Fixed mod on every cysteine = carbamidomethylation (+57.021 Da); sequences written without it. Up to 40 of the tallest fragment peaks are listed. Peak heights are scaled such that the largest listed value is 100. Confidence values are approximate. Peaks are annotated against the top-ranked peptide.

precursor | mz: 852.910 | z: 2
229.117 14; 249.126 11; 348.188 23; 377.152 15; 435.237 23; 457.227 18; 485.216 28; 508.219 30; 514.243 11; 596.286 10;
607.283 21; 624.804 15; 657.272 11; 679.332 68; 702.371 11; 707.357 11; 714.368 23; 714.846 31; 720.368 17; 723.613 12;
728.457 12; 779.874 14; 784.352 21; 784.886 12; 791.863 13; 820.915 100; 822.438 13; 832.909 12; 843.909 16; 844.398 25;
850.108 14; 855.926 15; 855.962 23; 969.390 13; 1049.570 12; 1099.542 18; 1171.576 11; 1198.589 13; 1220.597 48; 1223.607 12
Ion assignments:
- 348.188: y3 +NSK
- 508.219: y4 +C
- 607.283: y5 +V
- 720.368: y6 +I
- 1220.597: y11
- 679.332: y12^2+ +H
- 714.846: y13^2+ +A
- 485.216: b4
- 657.272: b6 +GD
- 702.371: y6-H2O
- 249.126: a2
- 843.909: precursor-H2O^2+
- 844.398: precursor-NH3^2+
- 229.117: internal DI
Proposed sequence: FEAHGDINTIVCNSK
Certainty: firm, 99%
Runners-up: -
Calculated monoisotopic mass: 1703.7937 Da; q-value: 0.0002; Residues the ladder does not order: F1-E2, G5-D6, I7-T9, N13-K15

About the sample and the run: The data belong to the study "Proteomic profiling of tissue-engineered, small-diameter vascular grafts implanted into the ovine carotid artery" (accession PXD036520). The sample is from Ovis aries. Proteomic profiling of biodegradable small-diameter tissue-engineered vascular grafts explanted from the sheep carotid artery after long-term implantation, to find molecular signatures of graft remodelling or failure. Grafts are compared with intact contralateral carotid arteries from the same animals. Protease used: trypsin. Data were collected on timsTOF Pro.